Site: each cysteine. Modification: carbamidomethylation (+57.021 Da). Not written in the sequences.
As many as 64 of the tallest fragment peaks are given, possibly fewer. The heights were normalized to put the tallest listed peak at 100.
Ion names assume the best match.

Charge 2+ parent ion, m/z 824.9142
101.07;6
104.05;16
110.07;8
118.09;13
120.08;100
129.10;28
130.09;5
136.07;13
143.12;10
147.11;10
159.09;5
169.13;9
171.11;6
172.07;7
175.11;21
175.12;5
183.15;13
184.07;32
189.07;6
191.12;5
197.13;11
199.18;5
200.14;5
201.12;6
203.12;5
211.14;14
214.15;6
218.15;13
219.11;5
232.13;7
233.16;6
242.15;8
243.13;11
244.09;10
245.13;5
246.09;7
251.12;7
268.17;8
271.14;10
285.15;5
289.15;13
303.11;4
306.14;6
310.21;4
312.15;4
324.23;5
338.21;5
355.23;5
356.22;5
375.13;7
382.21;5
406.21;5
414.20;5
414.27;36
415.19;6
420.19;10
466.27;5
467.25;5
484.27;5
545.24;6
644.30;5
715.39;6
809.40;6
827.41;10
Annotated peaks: imm F at 120.08; y(2) at 175.11; imm M at 104.05; y(1) at 118.09; y(4) at 289.15; b(7) at 827.41; y(4)-H2O at 271.14; y(5) at 420.19; b(2) at 242.15; GGG internal at 172.07; y(3) at 232.13; MGG internal at 246.09; a(2) at 214.15; a(1) at 101.07; b(7)-H2O at 809.40; b(3)-NH3 at 338.21; b(3) at 355.23; b(4)-NH3 at 467.25; b(4) at 484.27; LLE internal at 356.22; b(4)-H2O at 466.27; MGGG internal at 303.11
Call: QLLELDDLAAFMGGGV [99%]
Formula: C73H117N17O24S; Error: -2.4 ppm; Matched intensity: 42%; Bonds covered: 9 of 15; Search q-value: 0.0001; Protein: Transcription factor (NCU10258, V5IPR6); Residues: 699-714; Residues the ladder does not order: Q1-L2, L5-D7, L8-F11

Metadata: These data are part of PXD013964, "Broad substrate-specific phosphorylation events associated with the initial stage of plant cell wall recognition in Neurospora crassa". Material from Neurospora crassa was analysed. Sample conditions: strain: FGSC 2489; genotype: wild type; medium: Vogel's salts, pre-grown on 2% sucrose; treatment: glucomannodextrins; dose: 2 mM; time: 2 minute. Protease for the digest: trypsin. Measured on Q Exactive.